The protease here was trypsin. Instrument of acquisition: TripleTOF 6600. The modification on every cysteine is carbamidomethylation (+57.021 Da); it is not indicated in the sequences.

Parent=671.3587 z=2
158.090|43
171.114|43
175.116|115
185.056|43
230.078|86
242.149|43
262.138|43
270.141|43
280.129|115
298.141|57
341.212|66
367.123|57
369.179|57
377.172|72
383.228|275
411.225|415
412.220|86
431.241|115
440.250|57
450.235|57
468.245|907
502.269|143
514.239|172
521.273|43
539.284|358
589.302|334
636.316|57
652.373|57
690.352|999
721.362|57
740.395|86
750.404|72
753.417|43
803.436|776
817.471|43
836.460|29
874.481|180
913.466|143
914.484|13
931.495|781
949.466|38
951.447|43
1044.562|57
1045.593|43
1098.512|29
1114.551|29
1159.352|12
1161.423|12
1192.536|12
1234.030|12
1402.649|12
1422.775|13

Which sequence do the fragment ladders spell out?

The precursor sits at m/z 671.3587 with charge 2+, so the neutral mass is 1340.703 Da.

y ladder, read from the C-terminal end, beginning with water plus a proton (19.018):
y1 175.116: +156.098 = R
y3 431.241: +256.125 = maybe Q + Q
y4 502.269: +71.028 = A
y5 589.302: +87.033 = S
y6 690.352: +101.050 = T
y7 803.436: +113.084 = L/I
y8 874.481: +71.045 = A
y9 931.495: +57.014 = G
y10 1044.562: +113.067 = L/I
From the final y ion to the full peptide (MH+): 297.15 = an unread stretch

b-ion ladder, read starting at the N-terminus, from a single proton (1.007):
b 298.141: +297.134 = an unread stretch
b 411.225: +113.084 = L/I
b 468.245: +57.020 = G
b 539.284: +71.039 = A
b 652.373: +113.089 = L/I
b 753.417: +101.044 = T

That gives (297.134 Da)LGALTSA(256.125 Da)R; these steps do not settle the rest. Leu and Ile weigh the same, so both are written L.

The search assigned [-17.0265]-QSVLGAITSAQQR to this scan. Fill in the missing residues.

297.134 Da is [-17.0265]-QSV, whose residues add up to 297.132.
256.125 Da is QQ, whose residues add up to 256.117.
Total: 1340.705 Da calculated, 1340.703 Da from the precursor.

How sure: very strong
Ion assignments: 158.090 y_1-NH3 | 171.114 internal-LG | 175.116 y_1 | 242.149 internal-LGA | 270.141 a_3 | 280.129 b_3-H2O | 298.141 b_3 | 383.228 a_4 | 411.225 b_4 | 431.241 y_3 | 440.250 a_5 | 450.235 b_5-H2O | 468.245 b_5 | 502.269 y_4 | 521.273 b_6-H2O | 539.284 b_6 | 589.302 y_5 | 652.373 b_7 | 690.352 y_6 | 753.417 b_8 | 803.436 y_7 | 874.481 y_8 | 914.484 y_9-NH3 | 931.495 y_9 | 1044.562 y_10